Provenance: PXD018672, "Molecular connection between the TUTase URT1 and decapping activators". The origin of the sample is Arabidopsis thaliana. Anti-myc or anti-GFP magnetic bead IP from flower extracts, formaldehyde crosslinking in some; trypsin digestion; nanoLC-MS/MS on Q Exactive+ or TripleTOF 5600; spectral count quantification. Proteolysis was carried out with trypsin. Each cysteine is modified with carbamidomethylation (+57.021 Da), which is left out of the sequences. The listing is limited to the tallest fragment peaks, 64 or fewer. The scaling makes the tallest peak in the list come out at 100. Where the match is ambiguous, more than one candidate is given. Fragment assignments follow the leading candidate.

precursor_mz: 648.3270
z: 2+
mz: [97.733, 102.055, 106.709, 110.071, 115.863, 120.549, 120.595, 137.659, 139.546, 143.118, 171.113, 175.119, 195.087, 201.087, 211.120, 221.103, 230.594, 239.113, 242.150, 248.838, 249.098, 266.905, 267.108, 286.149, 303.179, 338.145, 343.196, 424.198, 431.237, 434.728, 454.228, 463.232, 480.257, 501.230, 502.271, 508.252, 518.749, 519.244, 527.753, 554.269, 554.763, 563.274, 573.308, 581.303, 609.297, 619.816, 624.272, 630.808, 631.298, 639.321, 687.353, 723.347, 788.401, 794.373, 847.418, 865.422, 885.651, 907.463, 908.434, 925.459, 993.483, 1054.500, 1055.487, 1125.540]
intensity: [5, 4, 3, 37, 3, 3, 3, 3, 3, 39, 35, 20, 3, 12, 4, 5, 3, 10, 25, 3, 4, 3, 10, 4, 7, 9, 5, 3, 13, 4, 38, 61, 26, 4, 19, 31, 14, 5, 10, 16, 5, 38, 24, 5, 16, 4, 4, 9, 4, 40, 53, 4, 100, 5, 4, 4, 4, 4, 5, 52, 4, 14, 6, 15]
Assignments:
175.119	y(1) +R
303.179	y(2) +Q
431.237	y(3) +Q
502.271	y(4) +A
573.308	y(5) +A
687.353	y(6) +N
788.401	y(7) +T
925.459	y(8) +H
463.232	y(8)++
1054.500	y(9) +E
527.753	y(9)++
1125.540	y(10) +A
563.274	y(10)++
619.816	y(11)++ +I
171.113	b(2) +GI
242.150	b(3) +A
508.252	b(5) +EH
609.297	b(6) +T
723.347	b(7) +N
794.373	b(8) +A
865.422	b(9) +A
993.483	b(10) +Q
286.149	y(2)-NH3
908.434	y(8)-NH3
454.228	y(8)-H2O++
518.749	y(9)-H2O++
519.244	y(9)-NH3++
554.269	y(10)-H2O++
554.763	y(10)-NH3++
847.418	b(9)-H2O
143.118	a(2)
480.257	a(5)
581.303	a(6)
639.321	precursor-H2O++
201.087	internal AE
211.120	internal HT-CO
221.103	internal HT-H2O
239.113	internal HT
249.098	internal EH-H2O
267.108	internal EH
338.145	internal AEH
102.055	imm. E
110.071	imm. H
Interpretation: GIAEHTNAAQQR (prob. 99%)
PTMs: none
Precursor mass error: +1.3 ppm
Precursor neutral mass: 1294.639 Da